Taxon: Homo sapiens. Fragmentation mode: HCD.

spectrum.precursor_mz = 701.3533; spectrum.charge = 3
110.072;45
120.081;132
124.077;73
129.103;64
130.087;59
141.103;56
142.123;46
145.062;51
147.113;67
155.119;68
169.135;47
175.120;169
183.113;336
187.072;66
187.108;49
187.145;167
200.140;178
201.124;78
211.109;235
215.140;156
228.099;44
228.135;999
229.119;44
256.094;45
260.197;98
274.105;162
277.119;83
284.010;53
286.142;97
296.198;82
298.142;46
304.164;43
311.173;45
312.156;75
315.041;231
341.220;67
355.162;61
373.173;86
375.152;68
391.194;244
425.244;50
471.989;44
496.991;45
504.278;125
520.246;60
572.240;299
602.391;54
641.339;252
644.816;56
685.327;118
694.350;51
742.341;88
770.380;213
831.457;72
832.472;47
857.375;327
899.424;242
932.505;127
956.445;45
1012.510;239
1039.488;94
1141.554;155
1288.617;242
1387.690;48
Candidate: INITSGEVFEIEEHISER
Estimated confidence: confident
Also possible: none found
Modifications: none
Molecular formula: C91H144N24O33
Theoretical neutral mass: 2101.0328 Da
Intensity explained: 66%
Bonds covered: 13 of 17
Protein: U4/U6 small nuclear ribonucleoprotein Prp4 (PRPF4, O43172)
Location: 65-82
Ions assigned: 175.120 y1 | 304.164 y2 | 391.194 y3 | 504.278 y4 | 641.339 y5 | 770.380 y6 | 899.424 y7 | 1012.510 y8 | 1141.554 y9 | 1288.617 y10 | 644.816 y10^2+ | 1387.690 y11 | 694.350 y11^2+ | 228.135 b2 | 341.220 b3 | 211.109 b2-17 | 425.244 b4-17 | 200.140 a2 | 145.062 internal-SG | 183.113 internal-IS-18 | 187.072 internal-GE | 187.145 internal-IT-28 | 201.124 internal-IS | 215.140 internal-IT | 229.119 internal-EV | 256.094 internal-SGE-18 | 274.105 internal-SGE | 277.119 internal-FE | 286.142 internal-GEV | 373.173 internal-SGEV | 375.152 internal-TSGE | 110.072 imm H | 120.081 imm F